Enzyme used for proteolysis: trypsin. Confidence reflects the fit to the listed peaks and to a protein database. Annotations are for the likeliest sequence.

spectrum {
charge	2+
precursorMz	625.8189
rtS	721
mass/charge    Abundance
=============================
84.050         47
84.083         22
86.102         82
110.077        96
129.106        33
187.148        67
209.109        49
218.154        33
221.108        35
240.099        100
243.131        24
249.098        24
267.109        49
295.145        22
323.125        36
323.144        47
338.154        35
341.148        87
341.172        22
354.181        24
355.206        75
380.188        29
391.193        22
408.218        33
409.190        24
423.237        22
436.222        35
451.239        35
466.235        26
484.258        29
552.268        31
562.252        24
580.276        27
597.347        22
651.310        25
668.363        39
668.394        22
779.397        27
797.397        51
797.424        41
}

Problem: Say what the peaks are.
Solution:
218.154,y(2)+
355.206,y(3)+
484.258,y(4)+
597.347,y(5)+
668.363,y(6)+
797.424,y(7)+
240.099,b(2)+
341.148,b(3)+
129.106,y(1)-H2O+
466.235,y(4)-H2O+
779.397,y(7)-H2O+
323.144,b(3)-H2O+
436.222,b(4)-H2O+
338.154,internal EHA
451.239,internal ALEH
84.083,imm K-NH3

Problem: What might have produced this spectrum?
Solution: {"[-17.0265]-QQTIEALEHAK": 0.99}

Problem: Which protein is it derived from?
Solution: Translation initiation factor IF-2 (infB, P55972, Helicobacter pylori), residues 531 to 541.

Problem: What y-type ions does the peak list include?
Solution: y2, y3, y4, y5, y6 and y7.

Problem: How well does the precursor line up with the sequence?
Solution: By calculation the m/z is 625.8224, which means an error of -5.6 ppm.

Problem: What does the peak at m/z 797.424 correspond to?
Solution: The annotation at m/z 797.424 is y(7)+, which stands for the last 7 residues (EALEHAK), charge 1+.